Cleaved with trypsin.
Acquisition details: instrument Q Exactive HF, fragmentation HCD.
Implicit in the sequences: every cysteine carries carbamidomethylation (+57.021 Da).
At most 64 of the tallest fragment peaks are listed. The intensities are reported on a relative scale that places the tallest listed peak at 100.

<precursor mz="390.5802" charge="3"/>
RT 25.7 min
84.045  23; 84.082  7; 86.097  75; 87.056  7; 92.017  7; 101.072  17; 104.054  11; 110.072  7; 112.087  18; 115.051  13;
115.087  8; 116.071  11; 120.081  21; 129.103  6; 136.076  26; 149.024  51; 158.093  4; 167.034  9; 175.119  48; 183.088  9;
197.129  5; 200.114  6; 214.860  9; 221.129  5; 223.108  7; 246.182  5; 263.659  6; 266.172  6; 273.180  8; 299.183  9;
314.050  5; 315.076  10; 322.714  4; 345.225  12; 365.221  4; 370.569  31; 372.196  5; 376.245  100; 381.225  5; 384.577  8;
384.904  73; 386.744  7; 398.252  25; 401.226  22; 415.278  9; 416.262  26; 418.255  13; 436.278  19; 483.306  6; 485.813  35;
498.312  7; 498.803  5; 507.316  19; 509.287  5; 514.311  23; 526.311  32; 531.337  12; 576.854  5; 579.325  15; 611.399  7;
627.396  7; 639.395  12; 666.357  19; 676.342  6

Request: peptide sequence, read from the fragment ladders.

Neutral precursor mass: 1168.719 Da, from m/z 390.5802 at charge 3+.

Take water plus a proton (19.018) as the start and read the y series from the C-terminus:
y1 175.119: +156.101 = R
y3 418.255: +243.136 = a gap that could be D + K, or R + S
y4 531.337: +113.082 = L/I
Subtract the last y ion from the whole peptide (MH+): 638.39 = a gap that this step does not resolve

Reading from the N-terminal end, the b series starts at a proton (1.007):
b? 200.114: +199.107 = a gap that could be A + Q
b? 299.183: +99.069 = V
b? 398.252: +99.069 = V
b? 526.311: +128.059 = Q
b? 639.395: +113.084 = L/I

Putting the steps together: (199.107 Da)VVQLL(243.136 Da)R. This is not a full sequence. L is written for L/I.

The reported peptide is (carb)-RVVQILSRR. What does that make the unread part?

199.107: (carb)-R, 199.107 by calculation
243.136: SR, 243.133 by calculation
Peptide mass: 1168.715 Da (calculated).

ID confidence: 0.90
Ions assigned: immonium Q-NH3 at 84.045, immonium L/I at 86.097, immonium Q at 101.072, immonium R-NH3 at 112.087, y1-NH3 at 158.093, y1 at 175.119, b1 at 200.114, b4^2 at 263.659, y4^2 at 266.172, b2 at 299.183, y5^2 at 322.714, b3-NH3 at 381.225, prec-H2O^3 at 384.577, prec-NH3^3 at 384.904, y6^2 at 386.744, b3 at 398.252, y3-NH3 at 401.226, y3 at 418.255, y7^2 at 436.278, y8^2 at 485.813, b8^2 at 498.312, b4-NH3 at 509.287, y4-NH3 at 514.311, b4 at 526.311, y4 at 531.337, a5 at 611.399, y5-NH3 at 627.396, b5 at 639.395